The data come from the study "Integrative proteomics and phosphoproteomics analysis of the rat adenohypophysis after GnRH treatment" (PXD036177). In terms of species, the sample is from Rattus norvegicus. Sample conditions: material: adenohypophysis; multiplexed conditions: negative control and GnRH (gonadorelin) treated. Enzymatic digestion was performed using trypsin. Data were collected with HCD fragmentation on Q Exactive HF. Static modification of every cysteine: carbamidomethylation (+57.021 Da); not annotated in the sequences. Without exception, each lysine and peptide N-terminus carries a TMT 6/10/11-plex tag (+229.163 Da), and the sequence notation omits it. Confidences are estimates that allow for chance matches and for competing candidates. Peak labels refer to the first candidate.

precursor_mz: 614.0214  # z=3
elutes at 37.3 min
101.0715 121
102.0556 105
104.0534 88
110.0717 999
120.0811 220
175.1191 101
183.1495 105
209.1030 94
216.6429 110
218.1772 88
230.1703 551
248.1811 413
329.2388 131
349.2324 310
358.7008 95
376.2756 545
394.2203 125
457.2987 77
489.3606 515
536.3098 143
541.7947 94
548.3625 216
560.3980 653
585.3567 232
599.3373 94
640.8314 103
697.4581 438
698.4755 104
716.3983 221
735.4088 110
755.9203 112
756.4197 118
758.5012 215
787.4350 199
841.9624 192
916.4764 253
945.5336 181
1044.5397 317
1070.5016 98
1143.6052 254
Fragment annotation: y1 at 376.2756; y2 at 489.3606; y3 at 560.3980; y4 at 697.4581; y4(2+) at 349.2324; y11(2+) at 756.4197; b1 at 329.2388; b2 at 457.2987; b3 at 585.3567; b4 at 716.3983; b5 at 787.4350; b6 at 916.4764; b7 at 1044.5397; b8 at 1143.6052; b9(2+) at 640.8314; int HA at 209.1030; immonium Q at 101.0715; immonium E at 102.0556; immonium M at 104.0534; immonium H at 110.0717; cleaved tag at 230.1703
Call: VQQMAEQVHALK [confident]
Modifications: only the fixed ones
Formula: C75[13C]8H140N20[15N]2O22S